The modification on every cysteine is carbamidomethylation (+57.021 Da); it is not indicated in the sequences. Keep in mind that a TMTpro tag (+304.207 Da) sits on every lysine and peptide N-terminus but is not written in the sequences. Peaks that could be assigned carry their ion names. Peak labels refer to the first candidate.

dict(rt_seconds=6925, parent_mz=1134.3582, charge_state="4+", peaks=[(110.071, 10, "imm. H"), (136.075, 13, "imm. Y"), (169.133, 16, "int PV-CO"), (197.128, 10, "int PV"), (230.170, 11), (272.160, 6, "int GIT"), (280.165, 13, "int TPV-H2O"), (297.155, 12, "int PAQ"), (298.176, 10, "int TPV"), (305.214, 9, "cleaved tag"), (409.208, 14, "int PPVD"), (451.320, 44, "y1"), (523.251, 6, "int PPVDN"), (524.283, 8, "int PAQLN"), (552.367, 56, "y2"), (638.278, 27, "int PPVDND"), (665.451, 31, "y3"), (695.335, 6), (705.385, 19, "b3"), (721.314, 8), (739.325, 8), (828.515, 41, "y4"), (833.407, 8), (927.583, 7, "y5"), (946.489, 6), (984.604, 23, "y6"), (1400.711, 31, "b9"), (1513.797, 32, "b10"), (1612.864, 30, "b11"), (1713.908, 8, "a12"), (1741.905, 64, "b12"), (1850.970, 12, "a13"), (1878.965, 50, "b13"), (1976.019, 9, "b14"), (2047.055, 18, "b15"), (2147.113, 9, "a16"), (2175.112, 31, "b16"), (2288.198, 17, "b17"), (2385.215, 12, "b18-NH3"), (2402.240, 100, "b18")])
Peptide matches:
* REDYFGITNLVEHPAQLNPPVDNDTPVTLGVYLTK: secure
Calculated mass: 4533.4041 Da; Precursor error: -0.1 ppm; Explained intensity: 94%; Bond coverage: 17 of 34; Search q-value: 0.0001; Protein's organism: Mus musculus; Precursor neutral mass: 4533.404 Da; Residues whose order the peaks leave open: R1-D3, Y4-N9, P19-L29

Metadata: The biological material was derived from Mus musculus. Conditions of this sample: material: chondrocytes; extract: total protein (unenriched); fraction: 07. The enzyme used for digestion was trypsin. Analysis was carried out on Orbitrap Fusion Lumos.